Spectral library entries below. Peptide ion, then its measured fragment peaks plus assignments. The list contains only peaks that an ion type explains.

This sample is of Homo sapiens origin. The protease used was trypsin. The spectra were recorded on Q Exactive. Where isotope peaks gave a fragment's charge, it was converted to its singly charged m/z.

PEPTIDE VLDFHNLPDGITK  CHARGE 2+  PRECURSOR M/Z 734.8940
110.07:851 H immonium
120.08:486 F immonium
129.10:904 y1-H2O
130.09:361 y1-NH3
143.12:57 int GI-CO
147.11:565 y1
171.11:68 int GI
185.16:436 a2
213.16:279 b2
230.15:242 y2-H2O
248.16:1000 y2
252.11:48 int HN
270.11:158 int PDG
285.14:185 int FH
328.19:493 b3
365.19:77 int HNL
383.19:54 int LPDG
400.16:70 int DFH
418.26:397 y4
420.23:59 b7++
484.24:52 int PDGIT
514.20:50 int DFHN
554.78:46 b10++
584.32:224 a5
612.33:228 b5
628.82:78 y11++
630.35:801 y6
726.35:325 b6
743.43:213 y7
822.41:88 b7-NH3
839.45:531 b7
857.47:453 y8
994.53:445 y9
1108.54:179 b10
1141.61:153 y10
1221.62:50 b11
1256.62:60 y11
Certainty: near certain, 99%

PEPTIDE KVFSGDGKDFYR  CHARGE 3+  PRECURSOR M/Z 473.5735
101.11:95 a1
112.09:25 R-NH3 immonium
120.08:965 F immonium
136.08:597 Y immonium
145.06:25 int SG
158.09:55 y1-NH3
175.12:305 y1
186.12:178 int GK
207.11:176 int FS-CO
210.16:52 b2-H2O
211.14:96 b2-NH3
219.15:275 int VF-CO
228.17:25 b2
235.11:136 int FS
247.14:63 int VF
260.09:27 int SGD
338.18:106 y2
364.69:34 y5++
407.15:105 int FSGD
450.71:59 y7++
470.22:26 y8-H2O++
485.25:461 y3
513.74:80 y9-H2O++
514.23:25 y9-NH3++
600.28:796 y4
634.32:61 b6
728.37:67 y5
785.39:602 y6
900.42:55 y7
957.44:389 y8
1044.47:1000 y9
1173.53:103 y10-H2O
1191.54:634 y10
1290.61:195 y11
Certainty: near certain, 99%

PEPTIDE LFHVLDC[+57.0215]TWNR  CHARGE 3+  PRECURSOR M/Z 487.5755
110.07:338 H immonium
112.09:24 R-NH3 immonium
120.08:1000 F immonium
133.04:159 C(cam) immonium
158.09:33 y1-NH3
159.09:187 W immonium
175.12:421 y1
201.12:107 int LD-CO
209.14:78 int HV-CO
229.12:30 int LD
229.61:33 y3-NH3++
233.16:81 a2
237.13:84 int HV
272.13:43 y2-NH3
285.13:73 int FH
288.14:33 int TW
289.16:224 y2
384.20:40 int FHV
398.22:241 b3
458.21:28 y3-NH3
465.24:26 int HVLD
475.24:397 y3
497.29:66 b4
576.29:152 y4
725.39:108 b6
736.32:31 y5
Certainty: near certain, 99%

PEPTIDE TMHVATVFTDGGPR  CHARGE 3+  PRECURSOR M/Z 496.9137
110.07:216 H immonium
112.09:13 R-NH3 immonium
120.08:1000 F immonium
158.09:28 y1-NH3
165.10:31 y3++
173.09:12 int AT
173.13:16 int TV-CO
175.12:138 y1
183.11:15 int TV-H2O
189.09:16 int TD-CO
201.12:28 int TV
205.10:17 a2
209.14:32 int HV-CO
217.08:13 int TD
221.13:46 int FT-CO
231.11:13 int FT-H2O
237.13:49 int HV
249.12:16 int FT
255.14:57 y2-NH3
369.19:14 y4-NH3
370.15:94 b3
386.21:321 y4
469.22:44 b4
501.24:186 y5
540.26:53 b5
602.29:174 y6
623.30:89 b6-H2O
641.31:53 b6
722.37:66 b7-H2O
731.34:14 y7-H2O
749.36:76 y7
Certainty: near certain, 99%